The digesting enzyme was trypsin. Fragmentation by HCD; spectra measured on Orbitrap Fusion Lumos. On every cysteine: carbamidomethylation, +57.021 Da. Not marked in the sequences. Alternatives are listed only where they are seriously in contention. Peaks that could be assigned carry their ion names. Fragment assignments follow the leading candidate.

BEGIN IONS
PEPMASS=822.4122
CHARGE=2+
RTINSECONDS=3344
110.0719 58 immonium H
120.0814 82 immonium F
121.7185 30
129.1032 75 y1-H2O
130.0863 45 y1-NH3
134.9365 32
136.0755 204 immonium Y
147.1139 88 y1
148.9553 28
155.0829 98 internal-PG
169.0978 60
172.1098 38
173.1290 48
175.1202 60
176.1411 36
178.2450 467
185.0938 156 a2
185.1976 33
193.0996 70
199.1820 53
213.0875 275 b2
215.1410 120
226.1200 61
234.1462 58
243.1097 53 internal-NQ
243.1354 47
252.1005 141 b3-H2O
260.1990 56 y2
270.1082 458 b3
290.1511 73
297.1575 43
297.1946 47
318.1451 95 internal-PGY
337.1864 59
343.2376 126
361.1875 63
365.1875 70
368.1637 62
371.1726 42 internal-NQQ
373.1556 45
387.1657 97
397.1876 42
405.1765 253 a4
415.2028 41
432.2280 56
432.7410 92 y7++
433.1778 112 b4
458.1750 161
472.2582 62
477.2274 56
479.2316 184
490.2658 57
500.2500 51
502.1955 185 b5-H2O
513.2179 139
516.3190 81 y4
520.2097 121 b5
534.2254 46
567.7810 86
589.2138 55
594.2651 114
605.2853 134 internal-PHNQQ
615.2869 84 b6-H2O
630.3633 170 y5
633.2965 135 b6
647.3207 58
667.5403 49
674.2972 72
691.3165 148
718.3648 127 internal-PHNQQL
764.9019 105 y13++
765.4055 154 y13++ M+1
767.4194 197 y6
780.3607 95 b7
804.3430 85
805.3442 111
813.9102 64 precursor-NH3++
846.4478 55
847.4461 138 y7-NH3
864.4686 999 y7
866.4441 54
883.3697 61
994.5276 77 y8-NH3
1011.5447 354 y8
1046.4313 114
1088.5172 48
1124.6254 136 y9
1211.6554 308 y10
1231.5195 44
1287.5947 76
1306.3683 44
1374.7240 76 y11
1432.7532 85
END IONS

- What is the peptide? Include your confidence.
  * DPGYSIFPHNQQLK [99%]

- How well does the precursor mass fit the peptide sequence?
  Theory gives m/z 822.4125; the error is then -0.3 ppm.

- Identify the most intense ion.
  The annotation at m/z 864.4686 is y7, which stands for the last 7 residues (PHNQQLK), charge 1+.

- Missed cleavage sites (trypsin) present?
  No missed sites.

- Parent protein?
  Uncharacterized protein (Maut_02816, A0A1D7XEE5, Neomoorella thermoacetica), residues 25 to 38.